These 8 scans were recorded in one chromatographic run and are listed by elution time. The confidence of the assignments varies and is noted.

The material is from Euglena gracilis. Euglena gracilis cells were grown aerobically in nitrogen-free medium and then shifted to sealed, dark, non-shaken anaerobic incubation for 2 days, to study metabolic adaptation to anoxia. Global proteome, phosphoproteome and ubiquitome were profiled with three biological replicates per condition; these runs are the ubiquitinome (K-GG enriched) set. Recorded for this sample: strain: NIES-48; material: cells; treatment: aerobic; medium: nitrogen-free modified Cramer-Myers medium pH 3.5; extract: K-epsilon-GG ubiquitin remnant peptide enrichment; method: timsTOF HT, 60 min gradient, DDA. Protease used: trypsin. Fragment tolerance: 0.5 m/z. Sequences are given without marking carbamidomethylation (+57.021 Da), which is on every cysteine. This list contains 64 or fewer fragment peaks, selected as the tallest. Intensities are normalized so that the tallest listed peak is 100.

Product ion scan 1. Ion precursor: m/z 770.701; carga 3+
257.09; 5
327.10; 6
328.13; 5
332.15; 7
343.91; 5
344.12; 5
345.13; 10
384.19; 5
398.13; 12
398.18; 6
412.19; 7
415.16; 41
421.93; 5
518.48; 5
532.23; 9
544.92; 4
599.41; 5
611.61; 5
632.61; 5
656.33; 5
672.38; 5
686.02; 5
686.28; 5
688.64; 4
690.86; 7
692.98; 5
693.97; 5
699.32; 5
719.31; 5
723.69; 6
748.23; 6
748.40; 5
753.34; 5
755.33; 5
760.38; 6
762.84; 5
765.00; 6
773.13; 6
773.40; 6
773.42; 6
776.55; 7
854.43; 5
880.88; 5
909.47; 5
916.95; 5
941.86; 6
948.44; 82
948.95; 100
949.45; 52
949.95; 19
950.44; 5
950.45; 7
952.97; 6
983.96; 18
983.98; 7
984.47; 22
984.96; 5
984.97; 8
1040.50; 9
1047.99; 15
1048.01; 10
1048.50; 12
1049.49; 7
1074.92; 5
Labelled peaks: 532.23 = y4, 345.13 = y6++, 948.95 = y18++, 984.47 = y19++, 1047.99 = y20++, 344.12 = b3, 415.16 = b4, 656.33 = b7, 327.10 = b3-NH3, 398.13 = b4-NH3
Call: SQQAPGSAVSLM[+15.9949]YSQAGVHYGR
Chance of being right: 0.90
Mods: oxidation on M12 | Explained intensity: 33% | Protein match: Photoactivated adenylate cyclase subunit beta-like protein FB (pacB, P84741)

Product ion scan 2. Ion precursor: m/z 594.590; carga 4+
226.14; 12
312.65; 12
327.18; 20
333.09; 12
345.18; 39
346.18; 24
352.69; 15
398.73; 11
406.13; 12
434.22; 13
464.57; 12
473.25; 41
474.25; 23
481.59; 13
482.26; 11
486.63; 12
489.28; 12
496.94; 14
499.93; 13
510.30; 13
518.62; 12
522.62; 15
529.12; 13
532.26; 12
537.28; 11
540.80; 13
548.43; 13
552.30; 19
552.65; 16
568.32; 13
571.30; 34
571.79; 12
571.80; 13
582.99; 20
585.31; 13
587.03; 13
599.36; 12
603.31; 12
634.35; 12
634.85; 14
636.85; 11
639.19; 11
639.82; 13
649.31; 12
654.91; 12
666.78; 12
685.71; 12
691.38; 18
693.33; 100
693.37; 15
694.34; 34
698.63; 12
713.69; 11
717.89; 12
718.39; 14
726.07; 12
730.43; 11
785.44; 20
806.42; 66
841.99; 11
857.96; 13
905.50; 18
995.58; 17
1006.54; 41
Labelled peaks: 345.18 = y3, 473.25 = y5, 693.33 = y7, 806.42 = y8, 905.50 = y9, 1006.54 = y10, 568.32 = y11++, 691.38 = y13++, 571.30 = b5, 995.58 = b9, 571.80 = b10++, 785.44 = b14++, 841.99 = b15++, 327.18 = y3-H2O
Call: AEKNKPTLIM[+15.9949]VKTVIGYGAPTK
Chance of being right: 0.99
Mods: oxidation on M10 | Explained intensity: 40%

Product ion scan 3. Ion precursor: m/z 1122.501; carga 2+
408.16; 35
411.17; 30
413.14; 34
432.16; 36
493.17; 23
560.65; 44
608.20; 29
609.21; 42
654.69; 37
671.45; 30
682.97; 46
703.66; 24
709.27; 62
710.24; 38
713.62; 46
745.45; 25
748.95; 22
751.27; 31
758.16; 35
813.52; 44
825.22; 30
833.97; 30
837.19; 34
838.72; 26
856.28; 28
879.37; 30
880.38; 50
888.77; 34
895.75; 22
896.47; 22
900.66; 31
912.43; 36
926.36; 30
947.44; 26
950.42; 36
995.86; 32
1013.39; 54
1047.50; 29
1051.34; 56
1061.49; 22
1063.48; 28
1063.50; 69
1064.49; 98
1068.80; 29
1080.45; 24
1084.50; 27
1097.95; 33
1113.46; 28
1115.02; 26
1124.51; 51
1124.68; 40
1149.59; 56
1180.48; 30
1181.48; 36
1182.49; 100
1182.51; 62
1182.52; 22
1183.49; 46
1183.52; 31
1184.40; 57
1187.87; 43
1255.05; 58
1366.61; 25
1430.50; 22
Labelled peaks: 926.36 = y8, 1013.39 = y9, 1084.50 = y10, 1181.48 = y11, 493.17 = b6, 608.20 = b7, 709.27 = b8, 879.37 = b10, 950.42 = b11, 1063.50 = b12, 1113.46 = p-H2O++
Call: GGASGYDTAVALPASGDDEEYAK
Chance of being right: 0.90
Mods: none | Explained intensity: 18% | Protein match: Oxygen-evolving enhancer protein 1, chloroplastic (PSBO, P46483)

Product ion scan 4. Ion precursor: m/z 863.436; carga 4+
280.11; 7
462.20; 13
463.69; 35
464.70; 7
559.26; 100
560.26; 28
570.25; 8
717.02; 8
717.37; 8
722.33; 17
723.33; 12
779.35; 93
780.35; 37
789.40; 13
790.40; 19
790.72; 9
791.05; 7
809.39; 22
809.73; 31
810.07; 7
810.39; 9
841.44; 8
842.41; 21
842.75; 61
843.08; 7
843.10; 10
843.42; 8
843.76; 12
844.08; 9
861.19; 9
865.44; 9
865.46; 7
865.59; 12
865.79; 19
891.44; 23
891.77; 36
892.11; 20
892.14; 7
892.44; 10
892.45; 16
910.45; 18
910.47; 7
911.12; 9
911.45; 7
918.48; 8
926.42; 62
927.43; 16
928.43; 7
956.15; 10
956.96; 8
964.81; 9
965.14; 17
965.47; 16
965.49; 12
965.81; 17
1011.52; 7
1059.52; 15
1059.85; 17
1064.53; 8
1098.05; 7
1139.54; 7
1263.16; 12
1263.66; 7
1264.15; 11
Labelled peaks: 462.20 = y4, 559.26 = y5, 280.11 = y5++, 722.33 = y6, 779.35 = y7, 926.42 = y8, 463.69 = y8++, 1139.54 = y11, 570.25 = y11++, 1011.52 = y18++, 1098.05 = y20++, 717.37 = b19+++, 790.40 = b21+++, 809.73 = b22+++, 1263.16 = b23++, 842.75 = b23+++, 891.77 = b24+++, 965.14 = b26+++, 1059.52 = b29+++, 1064.53 = y10-H2O, 865.44 = b7-H2O, 560.26 = y5 13C, 780.35 = y7 13C, 927.43 = y8 13C
Call: VYTSRYIGSMVGDVHRTLLYGGVFGYPADTR
Chance of being right: 0.90
Mods: none | Explained intensity: 59% | Protein match: fructose-bisphosphatase (FBP, A3QSS7)

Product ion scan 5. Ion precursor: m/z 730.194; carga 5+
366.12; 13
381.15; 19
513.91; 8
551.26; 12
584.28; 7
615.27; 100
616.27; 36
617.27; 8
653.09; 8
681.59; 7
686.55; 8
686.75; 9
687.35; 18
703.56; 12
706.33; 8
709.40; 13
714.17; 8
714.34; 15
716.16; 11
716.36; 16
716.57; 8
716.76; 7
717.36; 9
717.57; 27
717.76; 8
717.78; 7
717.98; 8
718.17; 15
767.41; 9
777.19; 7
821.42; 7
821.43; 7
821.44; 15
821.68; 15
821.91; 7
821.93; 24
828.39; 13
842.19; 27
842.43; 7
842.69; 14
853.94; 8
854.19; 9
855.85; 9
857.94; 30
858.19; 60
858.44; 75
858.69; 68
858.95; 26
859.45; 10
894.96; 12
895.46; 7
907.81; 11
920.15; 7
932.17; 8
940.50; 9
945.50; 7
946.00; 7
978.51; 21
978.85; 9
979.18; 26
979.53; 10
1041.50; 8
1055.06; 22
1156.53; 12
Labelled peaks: 381.15 = y3, 615.27 = y5, 714.34 = y6, 828.39 = y7, 1041.50 = y10, 1156.53 = y11, 706.33 = y14++, 366.12 = b3, 1055.06 = b20++, 907.81 = b27+++, 978.85 = b29+++, 616.27 = y5 13C
Call: AFM[+15.9949]DTGLARVTTGARIFAVLKGVVDGGVNVPHSM[+15.9949]K
Chance of being right: 0.90
Mods: oxidation on M3 and oxidation on M34 | Explained intensity: 25% | Protein match: 60S large subunit ribosomal protein uL18 (A0A7L5NT06)

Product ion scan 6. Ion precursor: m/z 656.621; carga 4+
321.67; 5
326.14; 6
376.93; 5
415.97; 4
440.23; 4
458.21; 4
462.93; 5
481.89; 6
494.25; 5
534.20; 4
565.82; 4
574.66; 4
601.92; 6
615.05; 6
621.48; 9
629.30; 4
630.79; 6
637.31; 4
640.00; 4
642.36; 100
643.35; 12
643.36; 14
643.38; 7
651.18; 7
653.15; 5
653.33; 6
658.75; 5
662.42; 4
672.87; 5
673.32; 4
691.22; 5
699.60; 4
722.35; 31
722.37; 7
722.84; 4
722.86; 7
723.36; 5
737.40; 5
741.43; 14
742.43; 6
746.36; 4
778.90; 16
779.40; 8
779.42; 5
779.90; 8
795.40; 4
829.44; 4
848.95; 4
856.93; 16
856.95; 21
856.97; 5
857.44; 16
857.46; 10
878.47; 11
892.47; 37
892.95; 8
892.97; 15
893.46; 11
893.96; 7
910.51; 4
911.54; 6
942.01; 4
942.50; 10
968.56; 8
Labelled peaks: 642.36 = y6, 741.43 = y7, 911.54 = y9, 968.56 = y10, 722.35 = b13++, 778.90 = b14++, 856.95 = b16++, 892.47 = b17++, 942.50 = b18++, 643.35 = y6 13C, 742.43 = y7 13C
Call: VSEVYHGRLAM[+15.9949]LAIVGAVVPDILGK
Chance of being right: 0.99
Mods: oxidation on M11 | Explained intensity: 44% | Protein match: Chloroplast light-harvesting complex I protein (Lhca5, A8HPC6)

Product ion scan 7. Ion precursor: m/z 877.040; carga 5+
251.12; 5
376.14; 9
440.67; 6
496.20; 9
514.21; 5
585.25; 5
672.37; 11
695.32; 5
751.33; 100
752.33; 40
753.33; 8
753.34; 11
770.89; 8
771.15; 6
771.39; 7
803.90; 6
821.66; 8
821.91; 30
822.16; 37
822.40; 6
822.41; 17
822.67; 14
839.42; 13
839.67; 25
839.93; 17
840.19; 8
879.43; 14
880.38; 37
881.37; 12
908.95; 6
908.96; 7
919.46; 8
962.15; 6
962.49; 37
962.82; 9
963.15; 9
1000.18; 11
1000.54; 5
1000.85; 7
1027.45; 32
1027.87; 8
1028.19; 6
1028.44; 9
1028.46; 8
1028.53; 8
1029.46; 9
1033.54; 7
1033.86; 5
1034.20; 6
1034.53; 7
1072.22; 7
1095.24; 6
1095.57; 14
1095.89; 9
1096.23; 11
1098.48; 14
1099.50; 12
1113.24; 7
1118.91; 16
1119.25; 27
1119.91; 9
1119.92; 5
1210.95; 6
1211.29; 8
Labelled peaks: 496.20 = y4, 751.33 = y7, 376.14 = y7++, 880.38 = y8, 440.67 = y8++, 1027.45 = y9, 514.21 = y9++, 1098.48 = y10, 585.25 = y11++, 251.12 = b2, 879.43 = b16++, 962.49 = b26+++, 1000.18 = b27+++, 1095.57 = b30+++, 1211.29 = b33+++, 1000.54 = b9-H2O, 919.46 = b25+++ or a8, 1119.25 = b31+++ or y21-NH3++, 752.33 = y7 13C, 881.37 = y8 13C, 1099.50 = y10 13C
Call: IHFVLSSYAPIISAEKAYHEQLSVAEITNAAFEPASM[+15.9949]MAK
Chance of being right: 0.45
Runners-up: IHFVLSSYAPIISAEKAYHEQLSVAEITNAAFEPASMM[+15.9949]AK, probability 0.45

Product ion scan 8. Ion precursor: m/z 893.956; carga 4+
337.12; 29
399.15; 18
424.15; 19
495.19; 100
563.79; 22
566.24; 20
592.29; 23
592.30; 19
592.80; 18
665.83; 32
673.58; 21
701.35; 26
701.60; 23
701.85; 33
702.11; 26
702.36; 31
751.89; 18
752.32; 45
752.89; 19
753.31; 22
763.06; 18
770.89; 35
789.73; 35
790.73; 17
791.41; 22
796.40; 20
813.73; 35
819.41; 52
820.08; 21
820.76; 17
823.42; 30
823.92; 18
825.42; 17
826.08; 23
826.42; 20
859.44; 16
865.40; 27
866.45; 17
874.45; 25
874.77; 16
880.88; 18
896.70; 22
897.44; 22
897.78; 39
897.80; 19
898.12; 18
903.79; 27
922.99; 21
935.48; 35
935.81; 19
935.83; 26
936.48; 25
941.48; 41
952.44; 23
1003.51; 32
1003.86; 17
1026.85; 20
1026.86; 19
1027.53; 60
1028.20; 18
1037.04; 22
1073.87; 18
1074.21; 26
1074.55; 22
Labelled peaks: 337.12 = y3, 424.15 = y4, 495.19 = y5, 566.24 = y6, 752.32 = y7, 865.40 = y8, 952.44 = y9, 563.79 = b10++, 592.29 = b11++, 665.83 = b12++, 701.85 = b13++, 751.89 = b14++, 1037.04 = b21++, 941.48 = b29+++, 1003.51 = b30+++
Call: HARLAM[+15.9949]VAFLGFATAAAKTGAGATTAFSIWAASFGN
Chance of being right: 0.90
Mods: oxidation on M6 | Explained intensity: 29% | Protein match: Chloroplast light-harvesting protein CP29 Lhcb4 (A4QPH7)